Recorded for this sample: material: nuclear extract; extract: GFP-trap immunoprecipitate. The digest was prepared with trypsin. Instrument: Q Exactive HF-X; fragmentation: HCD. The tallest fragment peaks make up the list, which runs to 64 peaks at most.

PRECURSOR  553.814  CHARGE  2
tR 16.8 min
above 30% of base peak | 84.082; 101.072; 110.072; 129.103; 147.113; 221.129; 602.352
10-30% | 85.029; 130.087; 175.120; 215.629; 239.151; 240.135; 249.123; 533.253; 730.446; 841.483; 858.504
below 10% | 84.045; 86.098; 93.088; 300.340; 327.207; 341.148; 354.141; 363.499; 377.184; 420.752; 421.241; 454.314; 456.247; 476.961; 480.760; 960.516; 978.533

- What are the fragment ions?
  E-H2O immonium 84.045 | K-NH3 immonium 84.082 | Q immonium 101.072 | y1-H2O 129.103 | y1-NH3 130.087 | y1 147.113 | a2 221.129 | b2 249.123 | b3 377.184 | y7-H2O^2 420.752 | y7-NH3^2 421.241 | int(PTKE) 456.247 | b8^2 480.760 | y5 602.352 | y6 730.446 | y7-NH3 841.483 | y7 858.504 | b8 960.516

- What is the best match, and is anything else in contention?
  TFQKPTKEK (almost certain)

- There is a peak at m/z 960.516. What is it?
  That's b8 at m/z 960.516, in other words the first 8 residues (TFQKPTKE), charge 1+.

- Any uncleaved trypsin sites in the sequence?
  1, namely after K7.

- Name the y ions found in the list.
  y1, y5, y6 and y7.